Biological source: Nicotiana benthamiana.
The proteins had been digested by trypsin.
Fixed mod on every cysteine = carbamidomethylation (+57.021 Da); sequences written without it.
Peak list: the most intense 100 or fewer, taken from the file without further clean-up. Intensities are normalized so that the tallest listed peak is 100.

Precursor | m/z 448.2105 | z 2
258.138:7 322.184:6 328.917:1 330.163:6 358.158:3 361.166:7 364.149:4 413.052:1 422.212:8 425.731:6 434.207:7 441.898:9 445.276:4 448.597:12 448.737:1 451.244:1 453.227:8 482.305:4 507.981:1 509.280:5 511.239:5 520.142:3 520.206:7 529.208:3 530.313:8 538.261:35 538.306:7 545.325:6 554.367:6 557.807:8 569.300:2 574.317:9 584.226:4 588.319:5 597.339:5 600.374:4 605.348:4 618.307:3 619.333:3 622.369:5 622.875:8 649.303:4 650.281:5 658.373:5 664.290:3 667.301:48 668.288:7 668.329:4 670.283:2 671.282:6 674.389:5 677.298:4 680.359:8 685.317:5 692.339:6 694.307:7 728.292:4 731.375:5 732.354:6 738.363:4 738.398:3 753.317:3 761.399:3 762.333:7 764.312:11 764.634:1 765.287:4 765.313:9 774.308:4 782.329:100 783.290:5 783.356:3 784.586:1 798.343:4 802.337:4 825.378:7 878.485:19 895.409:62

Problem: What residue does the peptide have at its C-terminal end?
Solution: Arginine, i.e. R.

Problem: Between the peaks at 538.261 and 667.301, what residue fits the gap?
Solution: The gap equals 129.040 and corresponds to glutamate (E), which has a residue mass of 129.043.

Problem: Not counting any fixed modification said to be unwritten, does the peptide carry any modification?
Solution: Modifications to report: none.

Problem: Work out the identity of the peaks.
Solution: y6 (782.329) | precursor (895.409) | y5 (667.301) | y4 (538.261) | y6-H2O (764.312) | y6-H2O 13C (765.313) | y3-NH3 (434.207) | y2 (322.184) | a3 (330.163) | y5-NH3 (650.281) | y6-NH3 (765.287) | internal SEF (364.149) | b3 (358.158)

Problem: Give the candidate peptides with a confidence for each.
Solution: LDESEFR - probable

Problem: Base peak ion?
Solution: m/z: 782.329 | Ion: y6 | Description: the last 6 residues (DESEFR), charge 1+

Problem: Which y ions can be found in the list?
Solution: y2, y4, y5 and y6.

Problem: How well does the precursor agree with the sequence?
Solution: Calculation gives m/z 448.2114, hence an error of -2.1 ppm.